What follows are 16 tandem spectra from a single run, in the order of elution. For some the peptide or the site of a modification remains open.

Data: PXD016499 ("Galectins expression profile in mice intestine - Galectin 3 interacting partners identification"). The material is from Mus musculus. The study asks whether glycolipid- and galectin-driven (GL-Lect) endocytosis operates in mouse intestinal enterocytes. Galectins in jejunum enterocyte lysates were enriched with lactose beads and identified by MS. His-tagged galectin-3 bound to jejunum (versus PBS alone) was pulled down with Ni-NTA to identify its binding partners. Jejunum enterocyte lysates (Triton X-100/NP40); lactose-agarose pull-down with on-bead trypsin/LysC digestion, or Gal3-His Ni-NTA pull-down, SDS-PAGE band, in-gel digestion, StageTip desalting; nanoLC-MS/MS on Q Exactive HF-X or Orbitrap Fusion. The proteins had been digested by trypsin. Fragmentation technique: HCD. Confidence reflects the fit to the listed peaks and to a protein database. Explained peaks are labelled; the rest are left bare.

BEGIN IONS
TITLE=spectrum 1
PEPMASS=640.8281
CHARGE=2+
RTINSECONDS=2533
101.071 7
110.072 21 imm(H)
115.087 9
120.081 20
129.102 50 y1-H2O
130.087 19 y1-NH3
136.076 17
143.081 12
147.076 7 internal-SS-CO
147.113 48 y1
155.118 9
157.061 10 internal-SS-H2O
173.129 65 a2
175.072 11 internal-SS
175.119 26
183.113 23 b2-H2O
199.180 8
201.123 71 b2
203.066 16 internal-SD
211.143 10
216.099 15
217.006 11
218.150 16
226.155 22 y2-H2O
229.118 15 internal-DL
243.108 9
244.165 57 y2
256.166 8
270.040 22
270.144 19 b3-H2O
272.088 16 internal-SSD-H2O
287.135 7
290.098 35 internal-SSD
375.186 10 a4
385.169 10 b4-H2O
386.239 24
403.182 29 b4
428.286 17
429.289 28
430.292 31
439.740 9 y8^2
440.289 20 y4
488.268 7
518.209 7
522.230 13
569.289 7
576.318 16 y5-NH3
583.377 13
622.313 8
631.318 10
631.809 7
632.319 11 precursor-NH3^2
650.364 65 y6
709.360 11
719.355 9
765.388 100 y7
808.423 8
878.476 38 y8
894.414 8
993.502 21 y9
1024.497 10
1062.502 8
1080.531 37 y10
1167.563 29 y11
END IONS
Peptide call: ISSDLDGH(ox)PVPK, moderate

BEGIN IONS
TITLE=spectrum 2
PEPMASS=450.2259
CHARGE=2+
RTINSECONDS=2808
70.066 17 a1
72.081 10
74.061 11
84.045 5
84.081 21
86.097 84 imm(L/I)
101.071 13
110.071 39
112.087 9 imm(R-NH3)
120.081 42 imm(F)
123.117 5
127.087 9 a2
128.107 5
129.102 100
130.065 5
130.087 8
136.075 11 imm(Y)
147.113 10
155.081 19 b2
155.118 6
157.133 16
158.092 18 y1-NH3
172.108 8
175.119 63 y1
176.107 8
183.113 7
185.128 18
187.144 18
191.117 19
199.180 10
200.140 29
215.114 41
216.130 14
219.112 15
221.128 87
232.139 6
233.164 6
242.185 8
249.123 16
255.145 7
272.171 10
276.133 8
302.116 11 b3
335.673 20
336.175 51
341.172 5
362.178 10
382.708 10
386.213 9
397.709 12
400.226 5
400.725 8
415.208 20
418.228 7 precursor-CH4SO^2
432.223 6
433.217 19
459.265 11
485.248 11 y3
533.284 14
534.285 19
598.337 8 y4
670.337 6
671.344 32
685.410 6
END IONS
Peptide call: (+26)-AGM(ox)IFYR, very low

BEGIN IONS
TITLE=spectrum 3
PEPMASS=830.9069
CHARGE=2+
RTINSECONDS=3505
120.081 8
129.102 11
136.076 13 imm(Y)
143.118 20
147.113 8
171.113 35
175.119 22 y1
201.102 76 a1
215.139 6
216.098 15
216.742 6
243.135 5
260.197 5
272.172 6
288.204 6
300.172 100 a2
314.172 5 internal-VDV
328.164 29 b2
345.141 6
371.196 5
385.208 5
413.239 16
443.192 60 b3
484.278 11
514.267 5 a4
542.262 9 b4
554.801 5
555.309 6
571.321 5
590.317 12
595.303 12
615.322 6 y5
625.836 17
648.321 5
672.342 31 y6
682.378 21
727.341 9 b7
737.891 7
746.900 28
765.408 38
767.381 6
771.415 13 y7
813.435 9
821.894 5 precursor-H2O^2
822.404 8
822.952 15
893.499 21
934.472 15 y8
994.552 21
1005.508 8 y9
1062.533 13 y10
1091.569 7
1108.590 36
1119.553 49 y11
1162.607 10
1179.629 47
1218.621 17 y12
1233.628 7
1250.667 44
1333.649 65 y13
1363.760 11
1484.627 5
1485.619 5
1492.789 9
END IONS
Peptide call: (ac)-WVDVGGAYVGPTQNR, high

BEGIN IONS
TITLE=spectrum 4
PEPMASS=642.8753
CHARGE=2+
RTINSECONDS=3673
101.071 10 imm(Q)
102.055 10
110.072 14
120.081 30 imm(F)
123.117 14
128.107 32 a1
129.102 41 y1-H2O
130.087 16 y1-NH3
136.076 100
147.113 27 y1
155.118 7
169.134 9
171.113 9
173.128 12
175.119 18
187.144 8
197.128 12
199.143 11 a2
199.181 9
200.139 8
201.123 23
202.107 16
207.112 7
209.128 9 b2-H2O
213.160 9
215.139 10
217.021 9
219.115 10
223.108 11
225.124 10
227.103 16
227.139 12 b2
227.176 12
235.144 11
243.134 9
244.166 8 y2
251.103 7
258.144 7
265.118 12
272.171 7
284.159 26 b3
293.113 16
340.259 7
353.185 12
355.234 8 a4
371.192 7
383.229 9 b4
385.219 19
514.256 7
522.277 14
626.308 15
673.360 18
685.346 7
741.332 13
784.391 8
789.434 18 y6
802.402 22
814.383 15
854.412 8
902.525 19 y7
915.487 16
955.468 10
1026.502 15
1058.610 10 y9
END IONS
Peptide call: (ac)-LAGVINFQRPK, moderate

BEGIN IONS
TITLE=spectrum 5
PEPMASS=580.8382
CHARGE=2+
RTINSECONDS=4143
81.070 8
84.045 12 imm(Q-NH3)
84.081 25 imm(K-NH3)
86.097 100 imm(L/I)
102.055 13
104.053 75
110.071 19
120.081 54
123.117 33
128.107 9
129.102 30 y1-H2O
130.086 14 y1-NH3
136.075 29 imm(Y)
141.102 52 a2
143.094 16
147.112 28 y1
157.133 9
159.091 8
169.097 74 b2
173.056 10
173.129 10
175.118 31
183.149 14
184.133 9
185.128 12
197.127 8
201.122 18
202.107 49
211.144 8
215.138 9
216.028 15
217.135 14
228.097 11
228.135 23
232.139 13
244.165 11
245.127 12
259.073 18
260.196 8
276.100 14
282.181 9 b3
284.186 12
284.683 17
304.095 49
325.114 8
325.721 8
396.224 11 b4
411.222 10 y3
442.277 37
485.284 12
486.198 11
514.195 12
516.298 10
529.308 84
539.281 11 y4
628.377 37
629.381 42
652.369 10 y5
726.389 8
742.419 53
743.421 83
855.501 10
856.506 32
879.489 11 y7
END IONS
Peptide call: (+26)-AAINLIQYTK, moderate

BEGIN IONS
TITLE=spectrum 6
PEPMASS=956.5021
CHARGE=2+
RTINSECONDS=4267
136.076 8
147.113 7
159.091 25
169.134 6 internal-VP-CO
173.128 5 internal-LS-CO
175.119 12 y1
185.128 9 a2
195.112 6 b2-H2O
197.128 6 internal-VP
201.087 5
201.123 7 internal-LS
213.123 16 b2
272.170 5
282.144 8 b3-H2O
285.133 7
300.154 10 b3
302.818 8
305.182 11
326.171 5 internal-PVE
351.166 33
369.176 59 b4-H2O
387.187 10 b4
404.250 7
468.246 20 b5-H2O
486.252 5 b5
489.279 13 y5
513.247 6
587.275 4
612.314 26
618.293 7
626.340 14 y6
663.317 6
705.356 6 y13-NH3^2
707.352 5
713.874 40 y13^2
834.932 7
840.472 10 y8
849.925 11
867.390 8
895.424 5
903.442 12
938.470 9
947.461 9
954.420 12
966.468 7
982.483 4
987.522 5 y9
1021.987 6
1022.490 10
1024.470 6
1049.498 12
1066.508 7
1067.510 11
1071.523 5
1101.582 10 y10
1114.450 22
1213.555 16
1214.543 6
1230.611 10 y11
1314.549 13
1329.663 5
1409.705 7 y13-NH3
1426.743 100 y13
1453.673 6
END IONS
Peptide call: (ac)-VASSVPVENFTIHGGLSR, high

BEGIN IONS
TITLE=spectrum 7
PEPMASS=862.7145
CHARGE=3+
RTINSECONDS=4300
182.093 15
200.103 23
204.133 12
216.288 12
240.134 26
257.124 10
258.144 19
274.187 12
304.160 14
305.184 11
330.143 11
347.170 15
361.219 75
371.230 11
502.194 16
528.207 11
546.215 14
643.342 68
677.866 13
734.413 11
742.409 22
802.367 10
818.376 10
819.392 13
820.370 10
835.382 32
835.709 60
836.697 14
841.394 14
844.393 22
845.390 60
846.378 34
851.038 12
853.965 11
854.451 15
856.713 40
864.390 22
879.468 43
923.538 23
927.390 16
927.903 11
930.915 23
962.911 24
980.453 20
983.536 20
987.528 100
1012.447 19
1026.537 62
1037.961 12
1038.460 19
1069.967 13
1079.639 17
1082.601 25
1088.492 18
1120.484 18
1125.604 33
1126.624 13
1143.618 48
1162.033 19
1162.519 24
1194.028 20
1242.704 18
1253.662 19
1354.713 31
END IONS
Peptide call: no confident match

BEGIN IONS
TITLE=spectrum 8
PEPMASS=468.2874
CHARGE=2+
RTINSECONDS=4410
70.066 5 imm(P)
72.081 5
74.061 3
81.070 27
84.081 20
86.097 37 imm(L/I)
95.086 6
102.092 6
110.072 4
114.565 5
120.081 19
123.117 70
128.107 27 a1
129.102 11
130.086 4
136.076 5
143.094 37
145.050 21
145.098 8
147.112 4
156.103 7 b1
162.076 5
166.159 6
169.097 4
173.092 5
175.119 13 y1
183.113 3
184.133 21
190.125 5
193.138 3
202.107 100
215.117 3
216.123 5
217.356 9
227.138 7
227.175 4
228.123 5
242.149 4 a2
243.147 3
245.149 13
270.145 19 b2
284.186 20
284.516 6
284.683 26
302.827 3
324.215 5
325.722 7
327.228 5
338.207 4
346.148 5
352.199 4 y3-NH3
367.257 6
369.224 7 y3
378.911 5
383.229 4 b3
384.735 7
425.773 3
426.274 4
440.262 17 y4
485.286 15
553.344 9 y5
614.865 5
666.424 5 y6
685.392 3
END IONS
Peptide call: (ac)-INLIAPPR, moderate

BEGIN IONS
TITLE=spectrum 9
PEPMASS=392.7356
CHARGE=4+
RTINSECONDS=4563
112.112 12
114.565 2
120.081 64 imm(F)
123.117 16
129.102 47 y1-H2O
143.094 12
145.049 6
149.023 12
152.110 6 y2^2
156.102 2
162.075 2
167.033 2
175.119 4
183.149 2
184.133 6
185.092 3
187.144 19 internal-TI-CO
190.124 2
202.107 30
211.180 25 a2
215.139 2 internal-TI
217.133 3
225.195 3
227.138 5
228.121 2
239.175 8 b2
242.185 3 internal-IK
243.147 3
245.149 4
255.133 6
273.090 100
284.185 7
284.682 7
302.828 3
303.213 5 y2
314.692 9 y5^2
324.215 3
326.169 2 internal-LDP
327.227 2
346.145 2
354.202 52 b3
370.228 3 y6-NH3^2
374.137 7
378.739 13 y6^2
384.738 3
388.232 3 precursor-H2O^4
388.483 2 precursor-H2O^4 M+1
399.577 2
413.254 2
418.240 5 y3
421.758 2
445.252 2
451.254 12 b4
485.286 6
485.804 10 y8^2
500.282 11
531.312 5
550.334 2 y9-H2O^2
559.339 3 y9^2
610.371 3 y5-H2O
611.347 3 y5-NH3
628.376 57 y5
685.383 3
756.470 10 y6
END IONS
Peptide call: (+26)-VLDPFTIKPLDRK, high

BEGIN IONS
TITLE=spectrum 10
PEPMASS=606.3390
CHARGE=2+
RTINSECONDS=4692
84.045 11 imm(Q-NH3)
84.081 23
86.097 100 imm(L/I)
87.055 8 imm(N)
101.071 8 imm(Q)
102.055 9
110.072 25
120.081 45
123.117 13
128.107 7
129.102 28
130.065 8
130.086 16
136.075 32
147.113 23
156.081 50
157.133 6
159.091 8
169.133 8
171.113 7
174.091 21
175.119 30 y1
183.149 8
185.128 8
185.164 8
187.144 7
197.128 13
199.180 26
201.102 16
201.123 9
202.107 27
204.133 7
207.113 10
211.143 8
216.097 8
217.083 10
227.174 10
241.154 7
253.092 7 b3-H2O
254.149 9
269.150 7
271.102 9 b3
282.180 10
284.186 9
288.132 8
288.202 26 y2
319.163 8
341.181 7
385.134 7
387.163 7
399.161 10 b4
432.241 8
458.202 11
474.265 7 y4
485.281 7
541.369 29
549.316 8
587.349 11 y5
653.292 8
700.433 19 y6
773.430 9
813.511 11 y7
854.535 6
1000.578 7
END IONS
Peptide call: (ac)-NGGQILIADLR, moderate

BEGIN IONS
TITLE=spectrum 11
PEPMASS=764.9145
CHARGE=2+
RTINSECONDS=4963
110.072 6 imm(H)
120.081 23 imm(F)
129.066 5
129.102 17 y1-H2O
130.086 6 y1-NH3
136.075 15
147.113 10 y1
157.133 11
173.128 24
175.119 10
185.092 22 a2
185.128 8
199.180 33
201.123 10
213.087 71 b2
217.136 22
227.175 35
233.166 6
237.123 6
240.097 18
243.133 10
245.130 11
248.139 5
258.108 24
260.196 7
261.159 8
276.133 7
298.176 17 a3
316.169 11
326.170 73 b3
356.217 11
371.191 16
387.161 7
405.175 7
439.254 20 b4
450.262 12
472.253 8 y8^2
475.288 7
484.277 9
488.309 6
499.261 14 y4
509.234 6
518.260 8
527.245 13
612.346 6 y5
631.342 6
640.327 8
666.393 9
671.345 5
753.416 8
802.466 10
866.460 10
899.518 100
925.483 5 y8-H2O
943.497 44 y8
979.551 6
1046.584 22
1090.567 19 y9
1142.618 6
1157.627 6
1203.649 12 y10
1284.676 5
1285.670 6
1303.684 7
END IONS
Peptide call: (+26)-DAILFPSFIHSQK, low or (+26)-DALLFPSFIHSQK, low
The sequence fits with Ile and with Leu.

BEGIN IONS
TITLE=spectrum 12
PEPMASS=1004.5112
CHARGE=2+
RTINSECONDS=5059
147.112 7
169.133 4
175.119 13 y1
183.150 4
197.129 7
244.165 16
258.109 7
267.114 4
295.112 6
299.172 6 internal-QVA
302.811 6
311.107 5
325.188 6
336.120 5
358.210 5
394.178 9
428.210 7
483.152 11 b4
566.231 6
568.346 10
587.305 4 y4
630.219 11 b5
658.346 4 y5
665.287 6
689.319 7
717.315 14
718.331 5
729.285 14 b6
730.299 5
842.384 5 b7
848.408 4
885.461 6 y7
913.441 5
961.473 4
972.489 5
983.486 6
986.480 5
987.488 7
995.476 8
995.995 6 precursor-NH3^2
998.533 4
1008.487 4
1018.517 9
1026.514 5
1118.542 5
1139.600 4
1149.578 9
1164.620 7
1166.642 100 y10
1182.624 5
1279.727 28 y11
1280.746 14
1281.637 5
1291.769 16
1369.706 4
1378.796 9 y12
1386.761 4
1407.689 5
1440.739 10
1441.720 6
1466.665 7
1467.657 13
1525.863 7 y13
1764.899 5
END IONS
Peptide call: GDFM(diox)FVIPALQVAHFQR, high

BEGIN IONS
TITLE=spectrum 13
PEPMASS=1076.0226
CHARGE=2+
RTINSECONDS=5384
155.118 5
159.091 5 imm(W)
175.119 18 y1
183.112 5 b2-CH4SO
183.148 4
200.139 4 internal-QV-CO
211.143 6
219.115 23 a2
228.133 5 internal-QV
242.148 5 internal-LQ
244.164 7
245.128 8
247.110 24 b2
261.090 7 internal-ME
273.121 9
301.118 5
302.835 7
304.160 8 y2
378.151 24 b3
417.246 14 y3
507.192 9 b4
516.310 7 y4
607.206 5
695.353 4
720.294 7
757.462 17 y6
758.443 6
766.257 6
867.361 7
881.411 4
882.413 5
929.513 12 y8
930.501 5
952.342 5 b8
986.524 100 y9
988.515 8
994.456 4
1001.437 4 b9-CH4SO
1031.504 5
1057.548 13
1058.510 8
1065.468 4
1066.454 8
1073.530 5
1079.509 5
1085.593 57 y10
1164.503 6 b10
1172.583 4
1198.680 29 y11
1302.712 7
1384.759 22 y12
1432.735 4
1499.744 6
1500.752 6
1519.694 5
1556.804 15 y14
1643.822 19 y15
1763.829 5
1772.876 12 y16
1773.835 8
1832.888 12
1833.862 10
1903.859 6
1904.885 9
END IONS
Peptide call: M(ox)VMESGDWLVGGDLQVLER selected as M+1, high

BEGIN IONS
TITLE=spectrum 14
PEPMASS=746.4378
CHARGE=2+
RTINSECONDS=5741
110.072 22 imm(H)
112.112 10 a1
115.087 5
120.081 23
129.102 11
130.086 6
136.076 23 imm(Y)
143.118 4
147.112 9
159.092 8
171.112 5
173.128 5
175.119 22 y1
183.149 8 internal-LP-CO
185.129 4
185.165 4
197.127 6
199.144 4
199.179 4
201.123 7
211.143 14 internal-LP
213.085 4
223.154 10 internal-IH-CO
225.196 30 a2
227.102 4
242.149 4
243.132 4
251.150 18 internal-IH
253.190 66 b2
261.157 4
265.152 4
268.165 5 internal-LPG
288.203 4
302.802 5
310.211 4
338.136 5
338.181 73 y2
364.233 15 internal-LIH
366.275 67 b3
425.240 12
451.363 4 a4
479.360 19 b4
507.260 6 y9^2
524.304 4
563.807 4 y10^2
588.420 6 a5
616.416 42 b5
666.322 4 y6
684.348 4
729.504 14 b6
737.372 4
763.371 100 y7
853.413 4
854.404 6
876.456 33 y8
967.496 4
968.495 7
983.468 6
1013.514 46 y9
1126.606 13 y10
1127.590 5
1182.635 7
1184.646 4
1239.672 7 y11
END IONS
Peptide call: (+26)-LLLIHLPGGVDYR, high

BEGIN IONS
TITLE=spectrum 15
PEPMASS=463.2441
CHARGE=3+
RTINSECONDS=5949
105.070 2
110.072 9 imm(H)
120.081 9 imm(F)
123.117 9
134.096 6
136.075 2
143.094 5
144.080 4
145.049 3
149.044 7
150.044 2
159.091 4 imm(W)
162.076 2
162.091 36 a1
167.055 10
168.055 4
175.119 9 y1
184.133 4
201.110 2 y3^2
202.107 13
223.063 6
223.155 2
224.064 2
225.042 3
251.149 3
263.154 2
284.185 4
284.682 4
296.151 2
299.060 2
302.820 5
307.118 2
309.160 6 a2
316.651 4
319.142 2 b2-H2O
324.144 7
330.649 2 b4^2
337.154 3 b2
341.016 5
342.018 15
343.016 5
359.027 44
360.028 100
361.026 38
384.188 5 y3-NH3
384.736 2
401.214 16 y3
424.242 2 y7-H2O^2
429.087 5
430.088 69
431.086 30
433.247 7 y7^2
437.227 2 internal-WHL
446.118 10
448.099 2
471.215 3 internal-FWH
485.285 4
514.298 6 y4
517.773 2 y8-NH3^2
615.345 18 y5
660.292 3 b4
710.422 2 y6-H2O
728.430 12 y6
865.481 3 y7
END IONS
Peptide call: (ac)-FFWHLTLPER, moderate

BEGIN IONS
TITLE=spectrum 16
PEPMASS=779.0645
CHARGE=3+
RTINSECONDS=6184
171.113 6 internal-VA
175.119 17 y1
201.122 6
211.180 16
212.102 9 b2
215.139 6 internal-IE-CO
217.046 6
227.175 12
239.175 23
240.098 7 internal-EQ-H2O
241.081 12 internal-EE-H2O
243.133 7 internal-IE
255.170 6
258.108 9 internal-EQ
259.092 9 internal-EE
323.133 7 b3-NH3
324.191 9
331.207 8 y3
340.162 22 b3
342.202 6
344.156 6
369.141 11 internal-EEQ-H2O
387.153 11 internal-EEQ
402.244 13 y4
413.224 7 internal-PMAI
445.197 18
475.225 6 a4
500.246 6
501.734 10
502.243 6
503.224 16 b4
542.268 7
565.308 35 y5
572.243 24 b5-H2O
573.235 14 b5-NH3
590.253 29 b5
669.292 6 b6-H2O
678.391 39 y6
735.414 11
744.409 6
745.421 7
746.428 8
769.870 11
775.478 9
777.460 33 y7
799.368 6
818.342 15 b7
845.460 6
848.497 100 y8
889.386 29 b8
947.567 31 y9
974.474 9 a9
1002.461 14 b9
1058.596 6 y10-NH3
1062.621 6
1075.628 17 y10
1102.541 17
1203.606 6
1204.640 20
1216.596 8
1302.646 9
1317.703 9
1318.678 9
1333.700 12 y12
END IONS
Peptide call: (+26)-QGQYSPMAIEEQVAVIYAGVR, high